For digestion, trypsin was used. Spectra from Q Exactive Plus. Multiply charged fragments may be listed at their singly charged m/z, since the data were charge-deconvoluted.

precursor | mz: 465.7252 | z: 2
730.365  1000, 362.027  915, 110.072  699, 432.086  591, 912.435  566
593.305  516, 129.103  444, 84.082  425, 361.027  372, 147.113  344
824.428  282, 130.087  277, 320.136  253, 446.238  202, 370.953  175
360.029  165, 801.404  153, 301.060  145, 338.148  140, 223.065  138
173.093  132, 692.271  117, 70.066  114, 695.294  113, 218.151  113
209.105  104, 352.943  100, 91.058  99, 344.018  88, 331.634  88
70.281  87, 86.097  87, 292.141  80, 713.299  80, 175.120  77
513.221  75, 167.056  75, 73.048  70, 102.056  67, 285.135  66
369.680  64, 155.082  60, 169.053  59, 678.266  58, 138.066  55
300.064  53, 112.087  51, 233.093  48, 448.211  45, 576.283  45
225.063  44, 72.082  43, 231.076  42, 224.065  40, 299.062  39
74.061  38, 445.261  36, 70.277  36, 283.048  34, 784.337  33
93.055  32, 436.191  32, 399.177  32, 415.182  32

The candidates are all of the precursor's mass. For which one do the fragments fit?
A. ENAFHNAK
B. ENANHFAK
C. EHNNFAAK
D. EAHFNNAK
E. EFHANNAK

D. Matched b and y fragment ions: 5 for A, 5 for B, 5 for C, 9 for D and 6 for E.

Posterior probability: 99%
Fragment matches: 84.08 (imm K-NH3), 102.06 (a1), 110.07 (imm H), 129.10 (y1-H2O), 130.09 (y1-NH3), 147.11 (y1), 173.09 (a2), 218.15 (y2), 320.14 (b3-H2O), 338.15 (b3), 399.18 (HFN internal), 446.24 (y4), 513.22 (HFNN internal), 576.28 (y5-NH3), 593.31 (y5), 695.29 (b6-H2O), 713.30 (b6), 730.37 (y6), 784.34 (b7), 801.40 (y7)